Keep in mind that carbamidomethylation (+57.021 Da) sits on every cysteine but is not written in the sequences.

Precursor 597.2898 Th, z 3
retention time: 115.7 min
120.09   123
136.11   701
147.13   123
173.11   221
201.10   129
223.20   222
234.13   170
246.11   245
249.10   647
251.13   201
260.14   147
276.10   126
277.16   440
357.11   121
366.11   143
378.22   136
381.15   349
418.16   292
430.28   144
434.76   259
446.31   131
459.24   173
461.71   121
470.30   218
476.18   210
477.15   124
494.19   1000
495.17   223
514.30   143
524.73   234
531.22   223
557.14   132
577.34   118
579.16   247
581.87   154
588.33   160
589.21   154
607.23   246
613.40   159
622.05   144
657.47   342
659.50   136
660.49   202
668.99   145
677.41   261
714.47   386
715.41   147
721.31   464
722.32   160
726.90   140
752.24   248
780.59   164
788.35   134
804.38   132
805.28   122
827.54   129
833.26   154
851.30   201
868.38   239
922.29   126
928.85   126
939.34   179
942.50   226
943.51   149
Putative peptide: LYTVCDVAM(+15.99)NIIM(+15.99)SK (prob. 99%)
PTMs: oxidation on M9 and oxidation on M13 | Molecular formula: C76H128N18O25S3 | Calculated monoisotopic mass: 1788.8460 Da | Explained intensity: 50% | Measured neutral mass: 1788.848 Da | Stretches of unproven order: L1-Y2
Assigned peaks:
120.09   123 = unassigned
136.11   701 = imm Y
147.13   123 = y1
173.11   221 = unassigned
201.10   129 = unassigned
223.20   222 = unassigned
234.13   170 = y2
246.11   245 = unassigned
249.10   647 = a2
251.13   201 = unassigned
260.14   147 = unassigned
276.10   126 = unassigned
277.16   440 = b2
357.11   121 = unassigned
366.11   143 = unassigned
378.22   136 = b3
381.15   349 = y3
418.16   292 = unassigned
430.28   144 = unassigned
434.76   259 = y7(2+)
446.31   131 = unassigned
459.24   173 = b4-H2O
461.71   121 = unassigned
470.30   218 = y8(2+)
476.18   210 = y4-H2O
477.15   124 = unassigned
494.19   1000 = y4
495.17   223 = y4 M+1
514.30   143 = unassigned
524.73   234 = unassigned
531.22   223 = unassigned
557.14   132 = unassigned
577.34   118 = y10(2+)
579.16   247 = unassigned
581.87   154 = unassigned
588.33   160 = unassigned
589.21   154 = unassigned
607.23   246 = y5
613.40   159 = unassigned
622.05   144 = unassigned
657.47   342 = y11(2+)
659.50   136 = unassigned
660.49   202 = unassigned
668.99   145 = unassigned
677.41   261 = unassigned
714.47   386 = unassigned
715.41   147 = unassigned
721.31   464 = y6
722.32   160 = y6 M+1
726.90   140 = unassigned
752.24   248 = b6
780.59   164 = unassigned
788.35   134 = unassigned
804.38   132 = unassigned
805.28   122 = unassigned
827.54   129 = unassigned
833.26   154 = unassigned
851.30   201 = b7
868.38   239 = y7
922.29   126 = b8
928.85   126 = unassigned
939.34   179 = y8
942.50   226 = unassigned
943.51   149 = unassigned

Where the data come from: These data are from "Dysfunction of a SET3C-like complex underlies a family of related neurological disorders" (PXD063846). This sample is of Mus musculus origin. Conditions of this sample: material: cells; treatment: bait: wild-type EGFP-ANKRD11. Proteolysis was carried out with trypsin. Fragmentation | HCD. Fragment tolerance: 0.5 m/z.